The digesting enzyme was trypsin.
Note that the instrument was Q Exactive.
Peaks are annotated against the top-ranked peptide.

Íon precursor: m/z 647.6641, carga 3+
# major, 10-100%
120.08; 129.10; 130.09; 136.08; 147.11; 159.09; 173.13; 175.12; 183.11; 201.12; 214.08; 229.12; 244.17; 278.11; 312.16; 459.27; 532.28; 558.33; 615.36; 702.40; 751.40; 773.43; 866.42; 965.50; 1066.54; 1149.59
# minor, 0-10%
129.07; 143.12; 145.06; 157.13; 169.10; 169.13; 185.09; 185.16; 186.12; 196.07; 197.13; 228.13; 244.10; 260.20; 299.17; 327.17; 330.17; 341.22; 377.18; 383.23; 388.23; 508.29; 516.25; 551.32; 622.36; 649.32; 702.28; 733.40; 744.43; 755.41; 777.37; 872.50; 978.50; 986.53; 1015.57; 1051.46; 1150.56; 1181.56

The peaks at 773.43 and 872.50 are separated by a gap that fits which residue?
A residue mass of 99.07, that of valine (V), matches the observed gap of 99.07.

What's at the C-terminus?
Arginine (R).

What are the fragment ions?
y1 175.12; y3 388.23; y4 459.27; y5 558.33; y6 615.36; y7 702.40; y8 773.43; y9 872.50; y11 1149.59; b2 145.06; y8-H2O 755.41; b3-H2O 214.08; b4-H2O 327.17; b11-H2O 1051.46; b12-H2O 1150.56; internal-SL-CO 173.13; internal-SL-H2O 183.11; internal-SL 201.12; internal-GVA 228.13; internal-YN 278.11; immonium Y 136.08

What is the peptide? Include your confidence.
GSSLSSSSVYNVASGVANVR
Estimated confidence: 99%

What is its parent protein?
Histidine--tRNA ligase, cytoplasmic (At3g02760, F4IYF8), residues 14 to 33; the same sequence is also encoded elsewhere (other genes: 3).